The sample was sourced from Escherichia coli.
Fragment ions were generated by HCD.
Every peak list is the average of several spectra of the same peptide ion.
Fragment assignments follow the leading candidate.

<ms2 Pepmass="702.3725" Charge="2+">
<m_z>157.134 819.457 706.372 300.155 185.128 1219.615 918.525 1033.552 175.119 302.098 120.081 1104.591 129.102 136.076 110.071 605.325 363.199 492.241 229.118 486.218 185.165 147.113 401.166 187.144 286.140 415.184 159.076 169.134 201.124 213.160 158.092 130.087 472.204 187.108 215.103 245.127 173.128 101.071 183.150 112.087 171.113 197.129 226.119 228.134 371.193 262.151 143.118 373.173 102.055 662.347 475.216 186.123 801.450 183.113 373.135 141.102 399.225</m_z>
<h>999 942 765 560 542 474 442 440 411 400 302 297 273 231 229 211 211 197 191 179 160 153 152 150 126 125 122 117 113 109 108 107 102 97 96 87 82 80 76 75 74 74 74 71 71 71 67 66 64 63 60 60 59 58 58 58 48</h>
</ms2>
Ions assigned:
102.055: immonium E
112.087: immonium R-17
157.134: a2
158.092: y1-17
175.119: y1
185.128: b2
185.165: internal VI-28
187.108: internal DV-28
201.124: internal LD-28
213.160: internal VI
215.103: internal DV
229.118: internal LD
245.127: y2-17
262.151: y2
286.140: internal ADV
300.155: b3
302.098: internal DAD
363.199: y3
371.193: b4
399.225: internal ADVI
401.166: internal DADV
415.184: internal LDAD
475.216: y4-17
486.218: b5
492.241: y4
605.325: y5
706.372: y6
801.450: y7-18
819.457: y7
918.525: y8
1033.552: y9
1104.591: y10
1219.615: y11
Candidate: ALDADVITIETSR - very strong
Molecular formula: C59H102N16O23
Share of listed intensity explained: 76%
Bonds covered: 11 of 12
Source protein: 5-methyltetrahydropteroyltriglutamate--homocysteine methyltransferase (metE, P25665)
Residues the ladder does not order: A1-L2